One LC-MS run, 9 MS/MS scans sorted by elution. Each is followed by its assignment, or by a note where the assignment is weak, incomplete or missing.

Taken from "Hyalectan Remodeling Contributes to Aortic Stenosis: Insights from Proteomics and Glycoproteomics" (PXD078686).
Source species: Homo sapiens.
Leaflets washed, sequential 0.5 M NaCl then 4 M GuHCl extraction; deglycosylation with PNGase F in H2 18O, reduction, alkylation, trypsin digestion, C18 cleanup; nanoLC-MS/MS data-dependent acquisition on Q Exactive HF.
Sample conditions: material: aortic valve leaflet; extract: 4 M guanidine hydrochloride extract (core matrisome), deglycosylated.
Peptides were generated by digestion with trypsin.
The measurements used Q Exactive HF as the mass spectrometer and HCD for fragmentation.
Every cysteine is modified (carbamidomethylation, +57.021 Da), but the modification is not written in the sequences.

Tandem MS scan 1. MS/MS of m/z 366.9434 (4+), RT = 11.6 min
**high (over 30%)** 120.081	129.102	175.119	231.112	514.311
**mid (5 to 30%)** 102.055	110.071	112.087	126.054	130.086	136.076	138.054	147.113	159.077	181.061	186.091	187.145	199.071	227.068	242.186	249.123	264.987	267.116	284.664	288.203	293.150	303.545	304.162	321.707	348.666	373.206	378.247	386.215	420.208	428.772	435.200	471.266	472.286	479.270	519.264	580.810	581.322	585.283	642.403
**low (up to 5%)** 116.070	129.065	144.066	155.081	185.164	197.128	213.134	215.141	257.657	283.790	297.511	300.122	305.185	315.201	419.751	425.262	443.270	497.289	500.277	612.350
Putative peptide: EFEDSTLKPNRK selected as M+1 - secure
Peak assignments: a1 at 102.055; imm. R-NH3 at 112.087; imm. F at 120.081; y1-H2O at 129.102; y1-NH3 at 130.086; y1 at 147.113; a2 at 249.123; y4 2+ at 257.657; y8 3+ at 315.201; y5 2+ at 321.707; y6 2+ at 378.247; y7 2+ at 428.772; y8 2+ at 472.286; y4-NH3 at 497.289; y4 at 514.311; y5 at 642.403

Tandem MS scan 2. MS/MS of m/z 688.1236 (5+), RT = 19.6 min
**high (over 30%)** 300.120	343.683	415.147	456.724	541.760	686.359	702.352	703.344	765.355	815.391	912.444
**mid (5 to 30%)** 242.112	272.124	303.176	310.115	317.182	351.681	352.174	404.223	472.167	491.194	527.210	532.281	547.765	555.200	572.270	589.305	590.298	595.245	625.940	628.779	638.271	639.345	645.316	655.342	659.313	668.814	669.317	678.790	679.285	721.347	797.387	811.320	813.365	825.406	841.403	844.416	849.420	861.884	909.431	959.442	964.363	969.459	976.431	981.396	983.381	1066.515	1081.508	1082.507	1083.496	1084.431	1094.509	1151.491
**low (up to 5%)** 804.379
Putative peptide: ALDASNVYENIVNYVSEAN[Deamidated]ETAEFALNTTDR selected as M+2 - outside chance; alternatively ALDASNVYENIVN[Deamidated]YVSEANETAEFALNTTDR selected as M+2 - outside chance; alternatively ALDASNVYEN[Deamidated]IVNYVSEANETAEFALNTTDR selected as M+2 - outside chance
Peak assignments for the leading candidate: y6-NH3 2+ at 351.681; b6 at 572.270; y6-NH3 at 702.352; y9 at 1066.515

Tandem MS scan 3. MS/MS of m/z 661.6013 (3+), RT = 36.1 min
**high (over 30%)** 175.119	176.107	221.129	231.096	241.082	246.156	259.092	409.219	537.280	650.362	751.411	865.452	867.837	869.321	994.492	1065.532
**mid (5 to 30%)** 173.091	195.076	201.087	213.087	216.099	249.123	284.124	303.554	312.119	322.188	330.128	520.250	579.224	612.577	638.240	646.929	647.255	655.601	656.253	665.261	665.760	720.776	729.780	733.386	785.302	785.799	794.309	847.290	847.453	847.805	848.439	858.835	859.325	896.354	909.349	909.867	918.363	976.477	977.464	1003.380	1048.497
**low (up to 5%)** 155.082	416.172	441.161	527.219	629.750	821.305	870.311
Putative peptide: FTFEEAAKECENQDAR and a calcium ion in place of two protons (+37.947 Da), position not fixed by the fragments - probable
Peak assignments: y1 at 175.119; a2 at 221.129; y2 at 246.156; b2 at 249.123; internal-EEA-H2O at 312.119; internal-EEA at 330.128; y15 3+ at 612.577; y10 2+ at 629.750; parent-H2O 3+ at 655.601; y11-H2O 2+ at 656.253; y11 2+ at 665.261; y11 2+ iso1 at 665.760; y12-H2O 2+ at 720.776; y12 2+ at 729.780; y13-H2O 2+ at 785.302; y13-NH3 2+ at 785.799; y13 2+ at 794.309; y14-H2O 2+ at 858.835; y14-NH3 2+ at 859.325; y14 2+ at 867.837; b14 2+ at 869.321; y15-H2O 2+ at 909.349; y15 2+ at 918.363

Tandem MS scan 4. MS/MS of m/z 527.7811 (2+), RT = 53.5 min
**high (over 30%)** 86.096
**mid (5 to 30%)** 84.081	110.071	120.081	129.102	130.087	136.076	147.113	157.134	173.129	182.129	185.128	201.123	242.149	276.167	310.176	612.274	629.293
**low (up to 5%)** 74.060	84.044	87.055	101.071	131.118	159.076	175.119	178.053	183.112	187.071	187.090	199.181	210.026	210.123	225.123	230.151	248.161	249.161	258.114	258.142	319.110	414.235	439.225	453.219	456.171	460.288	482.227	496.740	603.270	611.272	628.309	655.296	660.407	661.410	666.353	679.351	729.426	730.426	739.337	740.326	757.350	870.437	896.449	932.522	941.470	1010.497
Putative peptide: LAIQFGN[Deamidated]YK - secure
Peak assignments: imm. Q-NH3 at 84.044; imm. K-NH3 at 84.081; imm. L/I at 86.096; imm. Q at 101.071; imm. F at 120.081; y1-H2O at 129.102; y1-NH3 at 130.087; imm. Y at 136.076; y1 at 147.113; a2 at 157.134; b2 at 185.128; internal-IQ at 242.149; y2 at 310.176; y4 at 482.227; y5 at 629.293; y6-NH3 at 740.326; y6 at 757.350; y7 at 870.437; y8 at 941.470

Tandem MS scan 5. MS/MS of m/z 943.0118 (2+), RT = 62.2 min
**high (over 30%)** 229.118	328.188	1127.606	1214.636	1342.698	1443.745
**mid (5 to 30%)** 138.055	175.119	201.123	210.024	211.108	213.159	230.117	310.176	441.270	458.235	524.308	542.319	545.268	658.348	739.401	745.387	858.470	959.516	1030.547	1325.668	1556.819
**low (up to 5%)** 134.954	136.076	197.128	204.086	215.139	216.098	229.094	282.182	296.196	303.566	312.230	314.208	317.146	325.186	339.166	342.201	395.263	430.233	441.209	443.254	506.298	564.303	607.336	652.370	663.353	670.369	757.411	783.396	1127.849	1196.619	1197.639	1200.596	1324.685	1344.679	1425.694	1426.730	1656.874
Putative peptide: none found

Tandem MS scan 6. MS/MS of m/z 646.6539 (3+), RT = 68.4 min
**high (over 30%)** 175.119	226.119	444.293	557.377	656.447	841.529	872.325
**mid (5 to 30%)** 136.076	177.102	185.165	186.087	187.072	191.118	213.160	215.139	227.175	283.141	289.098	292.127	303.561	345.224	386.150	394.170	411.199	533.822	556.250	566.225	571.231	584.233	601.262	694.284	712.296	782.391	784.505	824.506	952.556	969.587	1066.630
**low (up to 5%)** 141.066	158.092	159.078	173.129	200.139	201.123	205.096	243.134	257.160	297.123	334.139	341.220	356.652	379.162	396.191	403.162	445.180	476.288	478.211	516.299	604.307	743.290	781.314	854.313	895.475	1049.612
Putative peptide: Q[Deamidated]GFSYQCPQGQVIVAVR - probable
Peak assignments: imm. Y at 136.076; y1-NH3 at 158.092; a2 at 159.078; y1 at 175.119; internal-GF-CO at 177.102; internal-VI-CO at 185.165; internal-QG at 186.087; b2 at 187.072; internal-GF at 205.096; internal-VI at 213.160; internal-PQ at 226.119; y2-NH3 at 257.160; internal-PQG at 283.141; internal-QC at 289.098; internal-YQ at 292.127; b3 at 334.139; internal-QVI at 341.220; y3 at 345.224; internal-SYQ at 379.162; internal-QCP at 386.150; b4-H2O at 403.162; internal-PQGQ at 411.199; y4 at 444.293; y10 2+ at 533.822; y5 at 557.377; b5-H2O at 566.225; b5 at 584.233; y6 at 656.447; b6-H2O at 694.284; b6 at 712.296; y7 at 784.505; y8-NH3 at 824.506; y8 at 841.529; b7-H2O at 854.313; b7 at 872.325; y9-NH3 at 952.556; y9 at 969.587; y10-NH3 at 1049.612; y10 at 1066.630

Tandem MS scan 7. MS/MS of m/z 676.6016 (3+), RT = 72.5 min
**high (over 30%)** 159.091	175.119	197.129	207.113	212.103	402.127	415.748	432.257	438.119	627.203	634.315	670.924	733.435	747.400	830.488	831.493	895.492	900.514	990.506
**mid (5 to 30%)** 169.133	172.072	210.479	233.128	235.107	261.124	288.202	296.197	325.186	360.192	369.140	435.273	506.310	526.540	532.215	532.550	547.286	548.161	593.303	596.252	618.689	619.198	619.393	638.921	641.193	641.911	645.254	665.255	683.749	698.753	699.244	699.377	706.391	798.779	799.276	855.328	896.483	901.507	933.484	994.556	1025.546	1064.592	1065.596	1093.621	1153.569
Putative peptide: NGFDQCDYGWLSDASVR with a calcium ion in place of two protons (+37.947 Da); the site is not settled - probable
Peak assignments: imm. W at 159.091; b2 at 172.072; y1 at 175.119; y4 at 432.257; y5 at 547.286; y6 at 634.315; parent-NH3 3+ at 670.924; y7 at 747.400; y14 2+ at 855.328; y8 at 933.484; y9 at 990.506; y10 at 1153.569

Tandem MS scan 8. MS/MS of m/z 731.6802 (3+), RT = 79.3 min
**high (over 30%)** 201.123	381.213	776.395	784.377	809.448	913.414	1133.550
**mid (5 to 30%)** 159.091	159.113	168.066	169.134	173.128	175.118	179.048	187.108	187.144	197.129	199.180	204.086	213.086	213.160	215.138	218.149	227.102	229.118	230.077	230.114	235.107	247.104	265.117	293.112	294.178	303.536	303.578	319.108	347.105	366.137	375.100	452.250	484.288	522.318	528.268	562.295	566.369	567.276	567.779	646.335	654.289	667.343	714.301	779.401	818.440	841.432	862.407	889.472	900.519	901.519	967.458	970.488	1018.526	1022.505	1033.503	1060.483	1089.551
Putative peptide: YELRVDLEDFEN[Deamidated]NTAYAK selected as M+2 - probable
Peak assignments: y2-NH3 at 201.123; y2 at 218.149; a2 at 265.117; b2 at 293.112; y3 at 381.213; y4 at 452.250; internal-LRVD at 484.288; b4 at 562.295; b9 2+ at 567.276; b9 2+ iso1 at 567.779; y6 at 667.343; b6 at 776.395; b7 at 889.472; b8 at 1018.526; b9 at 1133.550

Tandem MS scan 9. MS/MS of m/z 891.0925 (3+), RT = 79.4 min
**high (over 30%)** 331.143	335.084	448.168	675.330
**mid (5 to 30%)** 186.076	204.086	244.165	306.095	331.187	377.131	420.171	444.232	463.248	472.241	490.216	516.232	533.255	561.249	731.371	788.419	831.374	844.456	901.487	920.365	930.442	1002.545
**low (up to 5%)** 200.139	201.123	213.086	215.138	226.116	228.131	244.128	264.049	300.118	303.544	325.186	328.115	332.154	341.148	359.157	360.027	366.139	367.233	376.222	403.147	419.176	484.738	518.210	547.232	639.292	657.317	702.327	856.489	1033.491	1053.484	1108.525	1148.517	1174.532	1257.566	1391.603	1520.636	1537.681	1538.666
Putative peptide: DKDIPSFTEDGADEFTLIPDSTQK selected as M+2 - secure
Peak assignments: b2-H2O at 226.116; b2 at 244.128; internal-PDS at 300.118; b3-H2O at 341.148; b3 at 359.157; y3 at 376.222; internal-TEDG at 403.147; y4 at 463.248; b4 at 472.241; y5-NH3 at 561.249; b6-NH3 at 639.292; y6-H2O at 657.317; y6 at 675.330; y7 at 788.419; y8 at 901.487; y9 at 1002.545; b9 at 1033.491; b10 at 1148.517; b13 at 1391.603; b14 at 1520.636